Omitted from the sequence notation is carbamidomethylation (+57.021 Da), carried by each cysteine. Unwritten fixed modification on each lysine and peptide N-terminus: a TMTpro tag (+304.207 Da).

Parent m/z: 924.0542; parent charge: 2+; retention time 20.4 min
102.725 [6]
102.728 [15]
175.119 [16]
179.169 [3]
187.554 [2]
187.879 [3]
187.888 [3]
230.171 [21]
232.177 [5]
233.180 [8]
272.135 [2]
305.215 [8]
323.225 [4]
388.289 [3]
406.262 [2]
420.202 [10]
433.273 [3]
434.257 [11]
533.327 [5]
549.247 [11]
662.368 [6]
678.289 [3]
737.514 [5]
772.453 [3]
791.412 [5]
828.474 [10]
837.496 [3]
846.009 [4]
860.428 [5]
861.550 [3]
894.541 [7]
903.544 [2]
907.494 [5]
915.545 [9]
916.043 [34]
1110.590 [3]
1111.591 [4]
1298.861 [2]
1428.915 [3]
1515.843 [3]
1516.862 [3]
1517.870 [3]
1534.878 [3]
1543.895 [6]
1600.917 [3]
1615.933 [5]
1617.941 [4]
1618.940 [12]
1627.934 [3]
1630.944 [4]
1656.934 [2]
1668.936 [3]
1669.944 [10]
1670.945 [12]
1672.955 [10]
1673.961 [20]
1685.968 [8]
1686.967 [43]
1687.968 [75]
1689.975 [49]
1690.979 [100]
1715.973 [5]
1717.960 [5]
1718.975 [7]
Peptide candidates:
#1 KKEEMNR (very likely)
Modifications: only the fixed ones | Elemental formula: C61[13C]21H142N16[15N]6O22S | Calculated mass: 1846.0916 Da | Precursor mass error: +1.2 ppm | Backbone bonds with an ion: 5 of 6 | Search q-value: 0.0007 | Organism: Homo sapiens | Precursor neutral mass: 1846.094 Da
Labelled peaks:
175.119  y1
549.247  y4
420.202  y3
915.545  prec-NH3^2+
305.215  tag ion
737.514  b1
1110.590  y6
678.289  y5
1298.861  b3
272.135  y2-NH3

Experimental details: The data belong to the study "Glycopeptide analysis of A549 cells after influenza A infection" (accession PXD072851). Peptides were produced with trypsin as the protease. The fragments were produced by HCD.